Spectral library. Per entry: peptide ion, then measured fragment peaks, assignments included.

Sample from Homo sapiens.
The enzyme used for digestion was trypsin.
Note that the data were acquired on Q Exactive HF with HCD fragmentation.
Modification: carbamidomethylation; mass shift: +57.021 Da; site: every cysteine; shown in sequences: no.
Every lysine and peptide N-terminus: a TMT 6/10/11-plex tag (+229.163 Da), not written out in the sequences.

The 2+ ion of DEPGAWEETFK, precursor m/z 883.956
{110.072, 5}
{120.081, 8} immonium F
{121.029, 7}
{136.076, 4}
{149.060, 6}
{155.082, 7} int. PG
{159.092, 12} immonium W
{173.150, 12}
{175.156, 4}
{176.160, 6}
{186.153, 11}
{188.160, 8}
{209.092, 3}
{226.119, 13} int. PGA
{229.167, 4}
{230.170, 96} cleaved tag
{230.177, 9}
{247.197, 4}
{248.181, 5}
{273.212, 23}
{309.156, 6}
{316.129, 5} int. WE
{337.151, 7}
{344.193, 4}
{345.197, 100} b1
{376.276, 48} y1
{384.203, 7}
{412.198, 5} int. PGAW
{445.172, 4} int. WEE
{446.245, 78} a2
{474.240, 78} b2
{495.235, 3}
{523.231, 6}
{523.344, 27} y2
{541.241, 5} int. PGAWE
{571.293, 10} b3
{600.320, 4} a4
{624.392, 31} y3
{628.314, 24} b4
{670.284, 4} int. PGAWEE
{671.356, 29} a5
{699.351, 39} b5
{735.424, 8} y4-H2O
{753.321, 4}
{753.434, 23} y4
{857.436, 14}
{864.467, 6} y5-H2O
{874.949, 3} p-H2O^2
{986.479, 4} a7
{1014.473, 17} b7
{1068.557, 13} y6
{1115.523, 4} a8
{1139.606, 4}
{1143.516, 13} b8
{1196.615, 8} y8
{1226.555, 4} b9-H2O
{1244.563, 7} b9
{1275.659, 3} y9-H2O
{1293.668, 26} y9
{1404.696, 5} y10-H2O
{1422.710, 5} y10
{1608.771, 5}
{1609.777, 9}
{1612.783, 11}
Certainty: very strong

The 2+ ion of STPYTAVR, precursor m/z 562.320
{110.072, 12}
{112.087, 10} immonium R-NH3
{115.087, 13}
{116.071, 15}
{136.076, 17} immonium Y
{142.097, 10}
{143.118, 8} int. AV-CO
{158.092, 23} y1-NH3
{171.113, 6} int. AV
{173.092, 8} int. TA
{173.150, 11}
{175.119, 89} y1
{176.159, 9}
{186.153, 12}
{188.160, 14}
{208.878, 17}
{230.170, 100} cleaved tag
{233.128, 12} int. PY-CO
{244.157, 13}
{257.161, 13} y2-NH3
{258.155, 7}
{261.123, 13} int. PY
{274.187, 6} y2
{289.207, 11} a1
{317.202, 29} b1
{344.160, 14} int. TPY-H2O
{345.224, 9} y3
{362.170, 16} int. TPY
{365.238, 6}
{367.208, 11}
{374.223, 8}
{376.276, 15}
{390.255, 15} a2
{400.239, 7} b2-H2O
{402.726, 7}
{415.197, 7}
{418.249, 53} b2
{433.207, 14} int. PYTA
{446.270, 7} y4
{473.256, 9}
{540.305, 8}
{609.335, 6} y5
{650.371, 15} a4
{678.366, 37} b4
{706.387, 29} y6
{715.454, 7}
{730.429, 10}
{735.386, 18}
{751.418, 14} a5
{761.403, 23} b5-H2O
{763.410, 6}
{779.412, 32} b5
{807.436, 9} y7
{822.456, 10} a6
{832.439, 7} b6-H2O
{850.449, 23} b6
{894.466, 13}
{921.477, 7}
{925.484, 8}
{951.494, 6}
{965.504, 31}
{966.504, 36}
{968.513, 19}
{969.512, 39}
Certainty: very strong